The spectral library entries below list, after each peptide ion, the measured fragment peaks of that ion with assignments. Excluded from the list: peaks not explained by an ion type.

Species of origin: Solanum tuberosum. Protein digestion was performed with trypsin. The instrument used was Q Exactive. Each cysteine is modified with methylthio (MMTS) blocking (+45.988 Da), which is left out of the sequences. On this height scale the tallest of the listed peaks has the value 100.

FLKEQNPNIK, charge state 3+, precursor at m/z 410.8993
120.082 100 immonium F
129.102 78 y1-H2O+
147.113 21 y1+
212.104 18 int. NP
233.165 14 a2+
236.148 2 y4++
260.196 8 y2+
325.184 5 int. PNI
357.209 5 y3-NH3+
374.239 4 y3+
471.293 22 y4+
485.770 4 y8++
518.299 2 b4+
585.335 4 y5+
696.365 2 y6-NH3+
713.393 2 y6+
824.422 4 y7-H2O+
842.436 8 y7+
Estimated probability: 99%

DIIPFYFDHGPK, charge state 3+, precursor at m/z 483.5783
110.072 9 immonium H
120.082 21 immonium F
129.101 6 y1-H2O+
136.077 9 immonium Y
147.113 4 y1+
195.088 4 int. HG
201.124 100 a2+
217.134 45 int. PF-CO
226.154 3 y2-H2O+
229.119 28 b2+
244.166 6 y2+
245.130 21 int. PF
253.094 2 int. DH
301.187 14 y3+
311.139 2 int. FY
369.850 2 y9+++
400.162 2 int. FDH
408.192 4 int. PFY
420.236 3 y4-H2O+
432.205 1 y7++
438.246 24 y4+
457.184 2 int. FDHG
505.741 2 y8++
553.273 5 y5+
554.268 10 y9++
563.226 2 int. YFDH
670.284 2 int. PFYFD
700.340 12 y6+
845.393 3 y7-H2O+
863.404 25 y7+
992.464 2 y8-H2O+
1010.473 16 y8+
1107.523 2 y9+
Estimated probability: 99%